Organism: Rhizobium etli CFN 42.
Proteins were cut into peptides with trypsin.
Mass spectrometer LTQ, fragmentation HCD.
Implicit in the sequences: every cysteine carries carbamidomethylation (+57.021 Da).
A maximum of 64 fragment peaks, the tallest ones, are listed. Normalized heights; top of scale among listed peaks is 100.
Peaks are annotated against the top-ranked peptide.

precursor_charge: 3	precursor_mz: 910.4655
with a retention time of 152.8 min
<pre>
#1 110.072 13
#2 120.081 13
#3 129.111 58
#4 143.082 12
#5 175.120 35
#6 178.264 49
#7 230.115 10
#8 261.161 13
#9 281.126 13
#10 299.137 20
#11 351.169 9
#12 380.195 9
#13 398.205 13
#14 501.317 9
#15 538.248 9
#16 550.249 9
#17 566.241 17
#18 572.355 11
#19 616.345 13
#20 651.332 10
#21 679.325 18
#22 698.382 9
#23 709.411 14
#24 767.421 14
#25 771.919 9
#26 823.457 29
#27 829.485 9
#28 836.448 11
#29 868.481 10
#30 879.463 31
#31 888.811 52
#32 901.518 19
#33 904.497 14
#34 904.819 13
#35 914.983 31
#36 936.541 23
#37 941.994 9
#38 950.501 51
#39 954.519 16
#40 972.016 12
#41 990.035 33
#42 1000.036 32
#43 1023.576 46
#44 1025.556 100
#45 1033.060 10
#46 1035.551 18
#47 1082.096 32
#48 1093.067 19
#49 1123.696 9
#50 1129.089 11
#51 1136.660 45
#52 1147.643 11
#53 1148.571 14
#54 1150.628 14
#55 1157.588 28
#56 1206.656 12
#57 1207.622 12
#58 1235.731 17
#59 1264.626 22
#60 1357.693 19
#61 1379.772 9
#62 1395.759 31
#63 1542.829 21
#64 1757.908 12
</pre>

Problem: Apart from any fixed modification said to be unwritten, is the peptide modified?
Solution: Nope.

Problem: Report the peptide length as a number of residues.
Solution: 26 residues long.

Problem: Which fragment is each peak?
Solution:
- 110.072: immonium H
- 120.081: immonium F
- 143.082: b2
- 175.120: y1
- 230.115: b3
- 299.137: b4-H2O
- 398.205: b5-H2O
- 501.317: y4
- 572.355: y5
- 698.382: y12^2
- 709.411: y6
- 771.919: y13^2
- 823.457: y7
- 879.463: y15^2
- 914.983: y16^2
- 936.541: y8
- 941.994: y17-NH3^2
- 950.501: y17^2
- 1000.036: y18^2
- 1023.576: y9
- 1035.551: y19^2
- 1093.067: y20^2
- 1136.660: y10
- 1157.588: y21^2
- 1235.731: y11
- 1395.759: y12
- 1542.829: y13
- 1757.908: y15

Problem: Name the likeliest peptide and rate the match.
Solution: AASSVEDAVAASQFCVLSLNHANIVR, 0.99

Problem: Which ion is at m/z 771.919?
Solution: m/z 771.919 corresponds to y13^2, i.e. the last 13 residues (FCVLSLNHANIVR), charge 2+.

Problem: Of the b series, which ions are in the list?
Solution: b2 and b3.